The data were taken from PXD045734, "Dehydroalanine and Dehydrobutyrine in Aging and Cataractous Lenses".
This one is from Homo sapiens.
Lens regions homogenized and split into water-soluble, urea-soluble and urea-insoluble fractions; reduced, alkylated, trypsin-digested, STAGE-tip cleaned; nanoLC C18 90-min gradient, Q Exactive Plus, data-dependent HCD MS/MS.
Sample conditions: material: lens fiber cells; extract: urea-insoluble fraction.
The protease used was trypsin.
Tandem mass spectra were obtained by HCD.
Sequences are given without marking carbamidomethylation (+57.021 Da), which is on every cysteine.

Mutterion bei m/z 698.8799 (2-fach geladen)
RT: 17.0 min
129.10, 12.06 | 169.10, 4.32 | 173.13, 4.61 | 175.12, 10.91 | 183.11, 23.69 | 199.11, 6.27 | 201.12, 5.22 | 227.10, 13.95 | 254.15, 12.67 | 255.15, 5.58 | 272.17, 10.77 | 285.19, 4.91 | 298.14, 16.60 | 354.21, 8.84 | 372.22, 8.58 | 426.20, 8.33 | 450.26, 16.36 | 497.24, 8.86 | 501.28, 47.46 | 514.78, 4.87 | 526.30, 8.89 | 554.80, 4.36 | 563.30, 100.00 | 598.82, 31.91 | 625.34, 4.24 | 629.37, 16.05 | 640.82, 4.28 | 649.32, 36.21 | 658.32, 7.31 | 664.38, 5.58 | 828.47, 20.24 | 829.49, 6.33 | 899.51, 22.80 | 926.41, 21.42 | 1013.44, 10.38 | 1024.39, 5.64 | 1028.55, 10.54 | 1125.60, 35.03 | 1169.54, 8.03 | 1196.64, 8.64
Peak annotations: 175.12 y1 +R, 501.28 y5, 629.37 y6 +K, 828.47 y8 +QA, 899.51 y9 +A, 450.26 y9++, 1028.55 y10 +E, 514.78 y10++, 1125.60 y11 +P, 563.30 y11++, 1196.64 y12 +A, 598.82 y12++, 201.12 b2 +VT, 554.80 y11-NH3++, 183.11 b2-H2O, 254.15 b3-H2O, 173.13 a2, 169.10 internal AP, 199.11 internal PE-CO, 227.10 internal PE, 298.14 internal APE, 426.20 internal PEAQ, 497.24 internal PEAQA, 625.34 internal PEAQAK
Sequences that fit:
  VTAPEAQAKPSAAR	almost certain, 99%
Modifications: none
Theoretical neutral mass: 1395.7470 Da
Mass error: -1.3 ppm
Explained intensity: 73%
Bond coverage: 8 of 13
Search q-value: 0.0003
Protein: Sodium/potassium/calcium exchanger 2 (SLC24A2, Q9UI40)
Species: Homo sapiens
Order not shown by the fragments: V1-T2, Q7-A8, P10-A13